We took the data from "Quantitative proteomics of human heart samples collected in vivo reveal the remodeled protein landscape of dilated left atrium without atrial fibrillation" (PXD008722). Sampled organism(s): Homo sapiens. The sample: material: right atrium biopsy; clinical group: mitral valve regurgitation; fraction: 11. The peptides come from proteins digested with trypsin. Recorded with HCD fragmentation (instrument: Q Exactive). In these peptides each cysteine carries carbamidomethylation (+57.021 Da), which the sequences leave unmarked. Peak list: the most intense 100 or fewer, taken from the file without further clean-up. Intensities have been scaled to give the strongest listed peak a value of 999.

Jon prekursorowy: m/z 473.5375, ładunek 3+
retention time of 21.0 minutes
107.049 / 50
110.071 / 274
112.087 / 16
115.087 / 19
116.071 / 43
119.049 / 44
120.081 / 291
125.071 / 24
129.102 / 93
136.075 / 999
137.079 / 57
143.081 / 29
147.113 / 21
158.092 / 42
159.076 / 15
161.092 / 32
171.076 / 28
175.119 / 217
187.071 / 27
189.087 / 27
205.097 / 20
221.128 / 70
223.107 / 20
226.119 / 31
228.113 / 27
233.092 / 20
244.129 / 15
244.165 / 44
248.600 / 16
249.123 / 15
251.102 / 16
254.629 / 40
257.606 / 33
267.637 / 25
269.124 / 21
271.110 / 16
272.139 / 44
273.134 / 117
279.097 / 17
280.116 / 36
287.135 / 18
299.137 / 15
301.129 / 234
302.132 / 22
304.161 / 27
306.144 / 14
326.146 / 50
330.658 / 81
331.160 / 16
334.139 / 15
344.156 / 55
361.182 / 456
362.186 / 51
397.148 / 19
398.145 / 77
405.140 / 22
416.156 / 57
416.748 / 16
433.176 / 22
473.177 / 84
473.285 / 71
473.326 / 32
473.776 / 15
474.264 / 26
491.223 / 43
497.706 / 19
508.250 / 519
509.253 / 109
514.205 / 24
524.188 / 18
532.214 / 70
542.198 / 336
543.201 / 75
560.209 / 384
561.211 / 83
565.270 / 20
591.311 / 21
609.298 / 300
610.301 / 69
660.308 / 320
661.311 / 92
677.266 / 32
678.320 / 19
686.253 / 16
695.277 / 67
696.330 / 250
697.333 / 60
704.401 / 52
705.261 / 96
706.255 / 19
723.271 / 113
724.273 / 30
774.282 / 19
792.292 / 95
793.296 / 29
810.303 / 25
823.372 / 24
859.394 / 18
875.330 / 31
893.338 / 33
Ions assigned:
110.071	imm(H)
112.087	imm(R-NH3)
120.081	imm(F)
136.075	imm(Y)
137.079	imm(Y) M+1
158.092	y1-NH3
159.076	int(GE-CO)
161.092	int(ST-CO)
171.076	int(ST-H2O)
175.119	y1
187.071	int(GE)
189.087	int(ST)
205.097	int(FG)
221.128	int(TF-CO)
223.107	int(SY-CO)
233.092	int(SY-H2O)
249.123	int(TF)
251.102	int(SY)
254.629	y4^2+
273.134	a2
279.097	int(YD)
287.135	y2-NH3
301.129	b2
302.132	b2 M+1
304.161	y2
306.144	int(TFG)
334.139	int(FGE)
344.156	y3-NH3
361.182	y3
362.186	y3 M+1
398.145	b3-H2O
416.156	b3
491.223	y4-NH3
508.250	y4
509.253	y4 M+1
532.214	a5
542.198	b5-H2O
543.201	b5-H2O M+1
560.209	b5
561.211	b5 M+1
609.298	y5
610.301	y5 M+1
678.320	y6-H2O
695.277	a6
696.330	y6
697.333	y6 M+1
705.261	b6-H2O
723.271	b6
724.273	b6 M+1
792.292	b7-H2O
793.296	b7-H2O M+1
810.303	b7
859.394	y7
893.338	b8-H2O
Interpretation: HYDGSYSTFGER (confidence 99%)
PTMs: none
Calculated monoisotopic mass: 1417.5899 Da
Error: +0.6 ppm
Intensity explained: 77%
Cleavages seen: 9 of 11
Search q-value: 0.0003
Source protein: Alpha-2-macroglobulin (A2M, P01023)
Neutral mass: 1417.591 Da